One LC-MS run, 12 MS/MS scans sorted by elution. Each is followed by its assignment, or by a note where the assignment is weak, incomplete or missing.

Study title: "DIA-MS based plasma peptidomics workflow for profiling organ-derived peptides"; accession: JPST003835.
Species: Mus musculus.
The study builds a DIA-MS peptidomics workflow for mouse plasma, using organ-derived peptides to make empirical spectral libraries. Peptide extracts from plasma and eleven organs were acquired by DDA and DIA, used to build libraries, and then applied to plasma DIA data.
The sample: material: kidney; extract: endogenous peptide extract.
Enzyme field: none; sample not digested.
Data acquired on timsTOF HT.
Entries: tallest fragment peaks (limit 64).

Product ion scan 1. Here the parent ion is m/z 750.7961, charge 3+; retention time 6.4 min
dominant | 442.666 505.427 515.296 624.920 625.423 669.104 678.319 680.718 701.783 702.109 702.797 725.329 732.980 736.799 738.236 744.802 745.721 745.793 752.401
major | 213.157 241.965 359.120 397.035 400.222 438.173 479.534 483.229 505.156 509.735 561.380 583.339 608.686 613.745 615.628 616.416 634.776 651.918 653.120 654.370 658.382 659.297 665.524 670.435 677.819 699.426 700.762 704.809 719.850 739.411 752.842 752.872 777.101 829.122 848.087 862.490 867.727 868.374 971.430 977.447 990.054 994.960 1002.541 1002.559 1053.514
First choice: PLGLRGKKKAAKSKEAARLVE (prob. 60%) or something unlisted (prob. 40%)
Fragment assignments:
658.382  y(6)+
1002.559  y(9)+
624.920  b(12)++
744.802  parent-H2O+++
625.423  b(12)++ isotope

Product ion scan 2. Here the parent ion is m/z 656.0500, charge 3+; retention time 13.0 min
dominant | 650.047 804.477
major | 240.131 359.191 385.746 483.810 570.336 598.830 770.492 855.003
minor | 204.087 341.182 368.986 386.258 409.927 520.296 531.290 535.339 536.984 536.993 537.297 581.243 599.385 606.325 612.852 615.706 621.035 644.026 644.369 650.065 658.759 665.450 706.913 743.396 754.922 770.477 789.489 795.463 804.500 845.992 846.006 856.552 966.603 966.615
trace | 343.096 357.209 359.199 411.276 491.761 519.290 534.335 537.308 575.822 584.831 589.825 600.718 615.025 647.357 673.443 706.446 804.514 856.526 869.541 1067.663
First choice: EKTPVSEKTPVPAKRLVS (prob. 90%)
Fragment assignments:
673.443  y(6)+
770.492  y(7)+
385.746  y(7)++
966.615  y(9)+
483.810  y(9)++
1067.663  y(10)+
534.335  y(10)++
804.477  y(15)++
855.003  y(16)++
570.336  y(16)+++
359.191  b(3)+
598.830  b(11)++
647.357  b(12)++
795.463  y(15)-H2O++
845.992  y(16)-H2O++
240.131  b(2)-H2O+
341.182  b(3)-H2O+
537.308  b(5)-H2O+
491.761  b(9)-H2O++
589.825  b(11)-H2O++
650.047  parent-H2O+++
665.450  int(PAKRLV)

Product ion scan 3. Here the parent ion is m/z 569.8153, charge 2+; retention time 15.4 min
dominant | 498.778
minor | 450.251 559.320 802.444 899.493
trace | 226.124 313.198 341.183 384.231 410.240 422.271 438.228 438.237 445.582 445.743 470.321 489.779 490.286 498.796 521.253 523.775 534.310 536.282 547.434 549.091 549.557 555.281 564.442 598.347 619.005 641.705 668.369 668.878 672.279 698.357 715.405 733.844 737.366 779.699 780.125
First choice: AAPPSGVPSSIR (prob. 90%)
Fragment assignments:
559.320  y(5)+
715.405  y(7)+
802.444  y(8)+
899.493  y(9)+
450.251  y(9)++
498.778  y(10)++
341.183  int(PSGV)
438.237  int(PPSGV)

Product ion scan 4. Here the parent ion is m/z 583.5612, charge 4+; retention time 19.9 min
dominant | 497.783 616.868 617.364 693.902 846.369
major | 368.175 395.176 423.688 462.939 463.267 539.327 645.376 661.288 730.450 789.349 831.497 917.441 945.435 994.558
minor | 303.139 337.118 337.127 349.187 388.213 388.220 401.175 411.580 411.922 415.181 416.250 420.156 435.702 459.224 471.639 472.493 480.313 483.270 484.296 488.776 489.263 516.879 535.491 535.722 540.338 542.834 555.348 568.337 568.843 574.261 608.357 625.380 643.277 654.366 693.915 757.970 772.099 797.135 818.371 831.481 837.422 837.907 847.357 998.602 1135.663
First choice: GERSSGSQGVPGPPAPARKLVFH (prob. 90%)
Fragment assignments:
303.139  y(2)+
484.296  y(8)++
1135.663  y(10)+
568.337  y(10)++
616.868  y(11)++
411.580  y(11)+++
645.376  y(12)++
693.902  y(13)++
462.939  y(13)+++
574.261  b(6)+
661.288  b(7)+
789.349  b(8)+
395.176  b(8)++
846.369  b(9)+
423.688  b(9)++
945.435  b(10)+
608.357  y(11)-NH3++
643.277  b(7)-H2O+
415.181  b(9)-NH3++
818.371  a(9)+
917.441  a(10)+
349.187  int(PGPP)
568.843  y(10)++ isotope
617.364  y(11)++ isotope

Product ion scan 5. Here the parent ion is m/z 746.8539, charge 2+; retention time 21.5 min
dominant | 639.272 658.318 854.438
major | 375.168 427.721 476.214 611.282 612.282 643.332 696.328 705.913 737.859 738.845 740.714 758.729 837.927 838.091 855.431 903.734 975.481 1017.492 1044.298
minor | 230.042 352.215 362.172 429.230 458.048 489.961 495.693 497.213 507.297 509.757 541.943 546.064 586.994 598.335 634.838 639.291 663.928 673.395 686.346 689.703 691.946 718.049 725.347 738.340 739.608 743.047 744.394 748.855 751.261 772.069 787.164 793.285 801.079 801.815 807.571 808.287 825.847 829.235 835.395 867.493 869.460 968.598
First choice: TPYNYPVPVRDDG (prob. 90%)
Fragment assignments:
658.318  y(6)+
854.438  y(8)+
427.721  y(8)++
1017.492  y(9)+
696.328  y(12)++
362.172  b(3)+
476.214  b(4)+
639.272  b(5)+
835.395  b(7)+
639.291  y(11)-NH3++
611.282  a(5)+
737.859  parent-H2O++
738.340  parent-NH3++
375.168  int(PYN)

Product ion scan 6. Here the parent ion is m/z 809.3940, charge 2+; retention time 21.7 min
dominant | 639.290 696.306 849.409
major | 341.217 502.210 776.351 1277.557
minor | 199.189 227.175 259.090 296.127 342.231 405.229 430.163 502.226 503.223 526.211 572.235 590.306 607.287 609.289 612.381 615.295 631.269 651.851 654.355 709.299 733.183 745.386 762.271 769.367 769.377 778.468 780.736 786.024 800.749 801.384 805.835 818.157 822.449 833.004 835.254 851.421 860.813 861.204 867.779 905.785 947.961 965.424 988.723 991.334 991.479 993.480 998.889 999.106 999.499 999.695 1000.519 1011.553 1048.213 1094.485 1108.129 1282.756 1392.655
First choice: IINPSEDPHLPQEE (prob. 90%)
Fragment assignments:
502.210  y(4)+
615.295  y(5)+
849.409  y(7)+
1277.557  y(11)+
639.290  y(11)++
696.306  y(12)++
227.175  b(2)+
341.217  b(3)+
654.355  b(6)+
769.377  b(7)+
259.090  y(2)-H2O+
526.211  int(PSEDP)

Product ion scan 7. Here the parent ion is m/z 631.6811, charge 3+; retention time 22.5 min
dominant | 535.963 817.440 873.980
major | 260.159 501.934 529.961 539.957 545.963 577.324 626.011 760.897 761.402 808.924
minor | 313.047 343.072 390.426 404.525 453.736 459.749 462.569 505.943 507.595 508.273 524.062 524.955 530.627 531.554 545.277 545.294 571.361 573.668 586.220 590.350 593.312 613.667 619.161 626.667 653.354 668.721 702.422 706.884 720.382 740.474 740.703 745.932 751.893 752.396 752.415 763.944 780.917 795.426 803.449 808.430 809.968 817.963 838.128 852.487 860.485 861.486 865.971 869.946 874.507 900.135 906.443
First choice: GFKKQMADTGKLNTLLQ (prob. 90%)
Fragment assignments:
260.159  y(2)+
780.917  y(14)++
720.382  b(6)+
906.443  b(8)+
453.736  b(8)++
653.354  b(12)++
760.897  b(14)++
817.440  b(15)++
873.980  b(16)++
751.893  b(14)-H2O++
752.396  b(14)-NH3++
808.430  b(15)-H2O++
808.924  b(15)-NH3++
626.011  parent-NH3+++
761.402  b(14)++ isotope

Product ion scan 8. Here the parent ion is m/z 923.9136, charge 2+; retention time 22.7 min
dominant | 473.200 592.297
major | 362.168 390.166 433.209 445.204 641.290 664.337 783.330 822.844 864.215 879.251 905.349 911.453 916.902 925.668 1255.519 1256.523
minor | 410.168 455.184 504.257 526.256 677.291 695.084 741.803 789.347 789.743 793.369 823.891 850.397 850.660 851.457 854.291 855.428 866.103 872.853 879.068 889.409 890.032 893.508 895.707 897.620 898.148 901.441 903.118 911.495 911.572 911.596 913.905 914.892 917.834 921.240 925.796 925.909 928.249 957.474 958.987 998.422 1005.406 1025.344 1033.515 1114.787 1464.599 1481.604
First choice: SAADGAPAGDGQGEAPEYLA (prob. 90%)
Fragment assignments:
592.297  y(5)+
473.200  b(6)+
641.290  b(8)+
998.422  b(12)+
1255.519  b(15)+
1481.604  b(17)+
455.184  b(6)-H2O+
1464.599  b(17)-NH3+
445.204  a(6)+
390.166  int(PEY)

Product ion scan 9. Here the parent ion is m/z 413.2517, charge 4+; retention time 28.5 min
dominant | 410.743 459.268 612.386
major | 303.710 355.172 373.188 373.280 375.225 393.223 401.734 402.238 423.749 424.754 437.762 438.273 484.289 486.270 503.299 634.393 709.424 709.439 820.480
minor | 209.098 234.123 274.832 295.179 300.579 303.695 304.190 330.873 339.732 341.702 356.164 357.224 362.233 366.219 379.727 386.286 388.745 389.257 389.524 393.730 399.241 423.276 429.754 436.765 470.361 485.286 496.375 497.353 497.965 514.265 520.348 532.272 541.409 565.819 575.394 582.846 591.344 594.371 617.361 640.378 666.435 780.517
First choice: AHKLRVDPVNFKLL (prob. 90%)
Fragment assignments:
373.280  y(3)+
520.348  y(4)+
634.393  y(5)+
303.695  b(5)++
820.480  b(7)+
410.743  b(7)++
459.268  b(8)++
565.819  b(10)++
617.361  y(5)-NH3+
295.179  b(5)-NH3++
401.734  b(7)-H2O++
389.257  int(FKL)
484.289  int(LRVD)
497.353  int(KLRV)
503.299  int(NFKL)

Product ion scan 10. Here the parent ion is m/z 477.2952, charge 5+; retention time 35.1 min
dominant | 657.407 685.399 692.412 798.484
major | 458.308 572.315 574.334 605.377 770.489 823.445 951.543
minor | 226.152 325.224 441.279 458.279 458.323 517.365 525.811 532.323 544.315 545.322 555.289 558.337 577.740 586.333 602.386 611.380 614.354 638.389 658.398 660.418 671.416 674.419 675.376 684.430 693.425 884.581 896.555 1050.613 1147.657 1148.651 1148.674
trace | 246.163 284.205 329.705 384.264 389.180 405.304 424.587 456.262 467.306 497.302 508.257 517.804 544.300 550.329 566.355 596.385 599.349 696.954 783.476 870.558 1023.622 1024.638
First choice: VIVTRSGAILPKPVKMSFGLLR (prob. 90%)
Fragment assignments:
458.308  y(4)+
605.377  y(5)+
692.412  y(6)+
823.445  y(7)+
951.543  y(8)+
1050.613  y(9)+
525.811  y(9)++
1147.657  y(10)+
574.334  y(10)++
638.389  y(11)++
458.279  y(12)+++
657.407  y(18)+++
384.264  y(3)-NH3+
441.279  y(4)-NH3+
675.376  y(6)-NH3+
497.302  b(10)-NH3++
658.398  b(13)-NH3++
325.224  int(KPV)
456.262  int(PVKM)
1148.651  y(10)+ isotope

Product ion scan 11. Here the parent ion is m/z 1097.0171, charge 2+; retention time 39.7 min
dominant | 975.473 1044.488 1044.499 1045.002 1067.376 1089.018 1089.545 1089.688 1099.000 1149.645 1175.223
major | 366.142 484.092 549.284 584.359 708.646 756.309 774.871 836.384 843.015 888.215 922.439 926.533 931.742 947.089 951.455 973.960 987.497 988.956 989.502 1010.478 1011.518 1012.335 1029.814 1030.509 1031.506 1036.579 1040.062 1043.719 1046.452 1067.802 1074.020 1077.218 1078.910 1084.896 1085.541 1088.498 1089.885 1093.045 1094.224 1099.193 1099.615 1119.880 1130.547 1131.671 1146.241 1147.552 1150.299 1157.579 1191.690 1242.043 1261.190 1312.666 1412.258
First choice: QDLGVHDAPTIAFGGSYGGMLS (prob. 60%) or something unlisted (prob. 40%)
Fragment assignments:
1046.452  y(11)+
975.473  y(20)++
836.384  b(8)+
1147.552  b(11)+
922.439  b(19)++
1044.499  b(21)++
1130.547  b(11)-NH3+
774.871  b(16)-H2O++
1088.498  parent-NH3++
1045.002  b(21)++ isotope

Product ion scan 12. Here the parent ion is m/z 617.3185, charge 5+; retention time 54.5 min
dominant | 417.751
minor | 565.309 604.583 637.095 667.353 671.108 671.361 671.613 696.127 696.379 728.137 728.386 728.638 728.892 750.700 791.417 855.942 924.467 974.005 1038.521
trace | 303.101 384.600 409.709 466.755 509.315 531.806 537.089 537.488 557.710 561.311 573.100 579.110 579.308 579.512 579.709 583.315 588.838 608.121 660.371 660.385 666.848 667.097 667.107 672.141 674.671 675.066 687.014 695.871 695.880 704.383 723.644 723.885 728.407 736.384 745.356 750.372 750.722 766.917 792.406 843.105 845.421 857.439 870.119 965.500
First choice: [Acetyl]-MEVHELFRYFRMPELIDIRQYVR (prob. 60%) or something unlisted (prob. 40%)
Fragment assignments:
565.309  y(4)+
417.751  y(6)++
531.806  y(8)++
766.917  y(12)++
537.089  y(20)^5
303.101  b(2)+
750.372  b(17)+++
704.383  y(5)-NH3+
466.755  y(7)-NH3++
561.311  int(IRQY)